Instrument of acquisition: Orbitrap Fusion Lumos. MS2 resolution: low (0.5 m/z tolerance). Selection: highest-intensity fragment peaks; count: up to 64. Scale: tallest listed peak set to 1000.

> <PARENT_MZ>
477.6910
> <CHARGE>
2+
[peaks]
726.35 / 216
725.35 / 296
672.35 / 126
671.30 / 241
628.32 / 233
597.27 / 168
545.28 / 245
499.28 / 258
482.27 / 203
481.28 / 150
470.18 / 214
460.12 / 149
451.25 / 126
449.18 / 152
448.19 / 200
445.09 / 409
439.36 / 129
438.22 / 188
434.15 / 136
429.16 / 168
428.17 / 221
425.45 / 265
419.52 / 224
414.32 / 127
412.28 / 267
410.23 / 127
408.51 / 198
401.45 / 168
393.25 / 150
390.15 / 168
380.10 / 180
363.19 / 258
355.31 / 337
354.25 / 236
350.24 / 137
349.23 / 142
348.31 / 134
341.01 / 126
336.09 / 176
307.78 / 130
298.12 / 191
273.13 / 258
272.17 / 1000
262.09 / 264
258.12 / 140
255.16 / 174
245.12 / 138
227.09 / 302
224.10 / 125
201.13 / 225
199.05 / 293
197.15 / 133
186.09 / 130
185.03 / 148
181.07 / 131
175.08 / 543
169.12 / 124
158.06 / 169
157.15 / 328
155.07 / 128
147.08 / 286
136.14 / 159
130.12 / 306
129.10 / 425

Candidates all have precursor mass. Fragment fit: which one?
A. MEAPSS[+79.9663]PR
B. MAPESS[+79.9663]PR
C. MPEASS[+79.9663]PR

C. Matched ions (b and y): 5 for A, 5 for B and 8 for C.

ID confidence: 0.90
Alternatives: MPEAS[+79.9663]SPR 0.05
Peak labels (best match): y(2) = 272.17, y(1) = 175.08, y(1)-H2O = 157.15, y(7)-H3PO4 = 725.35, y(5)-H3PO4 = 499.28, y(6)-H3PO4 = 628.32, a(2) = 201.13, y(4)-H3PO4 = 428.17, y(5) = 597.27